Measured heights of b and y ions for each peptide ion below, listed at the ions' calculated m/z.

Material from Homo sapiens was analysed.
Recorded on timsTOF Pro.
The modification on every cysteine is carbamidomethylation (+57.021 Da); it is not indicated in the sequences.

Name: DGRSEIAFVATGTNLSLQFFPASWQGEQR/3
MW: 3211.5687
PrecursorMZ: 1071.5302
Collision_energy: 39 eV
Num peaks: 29
273.119 29 b5^2+
489.242 32 y4
529.754 100 y9^2+
603.289 76 y10^2+
617.300 27 y5
653.325 40 b13^2+
658.315 31 b6
676.823 41 y11^2+
729.353 12 b7
740.852 22 y12^2+
766.889 28 b15^2+
803.379 28 y6
810.405 24 b16^2+
866.947 33 b17^2+
876.421 46 b8
890.411 32 y7
930.976 32 b18^2+
961.449 12 y8
975.489 24 b9
1004.510 25 b19^2+
1004.997 48 y17^2+
1046.526 19 b10
1058.501 19 y9
1078.045 26 b20^2+
1147.574 14 b11
1205.570 29 y10
1205.605 33 b23^2+
1352.638 5 y11
1480.697 17 y12

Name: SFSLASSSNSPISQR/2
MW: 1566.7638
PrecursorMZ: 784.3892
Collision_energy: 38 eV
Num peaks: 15
303.178 31 y2
390.210 81 y3
435.224 68 b4
506.261 100 b5
600.346 20 y5
680.325 92 b7
767.357 56 b8
801.421 68 y7
888.453 60 y8
968.432 16 b10
975.485 81 y9
1062.517 67 y10
1133.555 61 y11
1178.569 58 b12
1246.639 41 y12

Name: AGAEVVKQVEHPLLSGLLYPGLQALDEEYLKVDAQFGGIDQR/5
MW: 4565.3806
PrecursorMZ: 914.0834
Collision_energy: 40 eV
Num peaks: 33
303.178 41 y2
527.282 45 b6
531.289 32 y4
603.299 72 y11^2+
645.331 41 y6
667.347 49 y12^2+
679.875 47 b13^2+
723.889 80 y13^2+
736.417 54 b14^2+
783.436 34 b8
792.400 38 y7
808.444 60 b16^2+
864.986 44 b17^2+
869.942 49 y15^2+
882.504 58 b9
920.458 44 y8
921.528 56 b18^2+
991.496 25 y9
991.976 13 y17^2+
1003.060 100 b19^2+
1011.547 30 b10
1048.518 40 y18^2+
1080.097 65 b21^2+
1084.037 41 y19^2+
1106.522 37 y10
1136.639 41 b22^2+
1148.066 59 y20^2+
1148.606 43 b11
1205.591 37 y11
1233.119 48 y22^2+
1281.645 25 y23^2+
1333.686 30 y12
1363.177 22 y24^2+

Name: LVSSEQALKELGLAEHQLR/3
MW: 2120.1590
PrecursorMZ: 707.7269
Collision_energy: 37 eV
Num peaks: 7
553.320 56 y4
644.325 27 b6
682.363 8 y5
703.909 38 y12^2+
917.489 32 b17^2+
923.506 79 y8
955.010 100 y17^2+

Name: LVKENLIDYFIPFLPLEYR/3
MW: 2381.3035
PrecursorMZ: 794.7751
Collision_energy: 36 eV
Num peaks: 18
338.182 29 y2
463.271 100 b8^2+
470.297 22 b4
517.787 92 y8^2+
580.309 16 y4
584.340 29 b5
618.337 38 b10^2+
677.362 69 y5
697.424 23 b6
790.446 39 y6
810.508 40 b7
843.451 30 y13^2+
925.535 29 b8
937.514 27 y7
1034.567 79 y8
1088.599 23 b9
1235.667 18 b10
1294.719 35 y10

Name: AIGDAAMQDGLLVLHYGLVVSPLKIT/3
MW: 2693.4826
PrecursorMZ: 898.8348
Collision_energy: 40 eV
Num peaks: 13
242.150 49 b3
499.251 67 b6
571.381 20 y5
630.292 74 b7
658.413 78 y6
758.350 78 b8
834.924 62 b16^2+
863.435 8 b17^2+
1019.046 69 b20^2+
1033.106 100 y19^2+
1043.483 78 b11
1098.627 52 y20^2+
1255.688 69 y24^2+

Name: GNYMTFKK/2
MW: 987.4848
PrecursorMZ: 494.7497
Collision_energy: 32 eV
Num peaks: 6
275.208 73 y2
335.135 91 b3
422.276 75 y3
523.324 100 y4
654.364 76 y5
817.428 30 y6

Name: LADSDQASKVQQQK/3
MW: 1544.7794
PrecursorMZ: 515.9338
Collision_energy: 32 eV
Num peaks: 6
522.793 100 y9^2+
531.289 75 y4
630.357 65 y5
758.452 36 y6
845.484 9 y7
916.521 49 y8

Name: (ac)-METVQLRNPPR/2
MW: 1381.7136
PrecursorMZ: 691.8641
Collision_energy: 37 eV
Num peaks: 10
303.101 70 b2
369.224 44 y3
404.149 60 b3
483.267 52 y4
503.217 100 b4
631.276 55 b5
752.453 90 y6
900.461 16 b7
979.580 66 y8
1014.504 67 b8

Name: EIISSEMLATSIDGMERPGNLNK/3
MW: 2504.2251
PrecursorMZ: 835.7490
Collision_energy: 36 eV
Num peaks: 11
243.134 65 b2
464.254 99 y8^2+
715.856 65 y13^2+
766.380 75 y14^2+
801.899 50 y15^2+
858.441 29 y16^2+
903.449 37 b8
988.482 6 y18^2+
1031.998 62 y19^2+
1075.514 100 y20^2+
1132.057 60 y21^2+

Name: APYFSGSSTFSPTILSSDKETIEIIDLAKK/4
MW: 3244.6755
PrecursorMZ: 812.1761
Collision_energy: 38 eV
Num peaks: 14
344.224 100 y6^2+
574.356 56 y5
687.440 55 y6
710.314 41 b7
800.524 41 y7
845.467 70 y15^2+
898.394 98 b9
902.009 41 y16^2+
929.567 16 y8
1009.075 72 y18^2+
1057.601 64 y19^2+
1101.117 51 y20^2+
1102.523 50 b21^2+
1223.587 76 b23^2+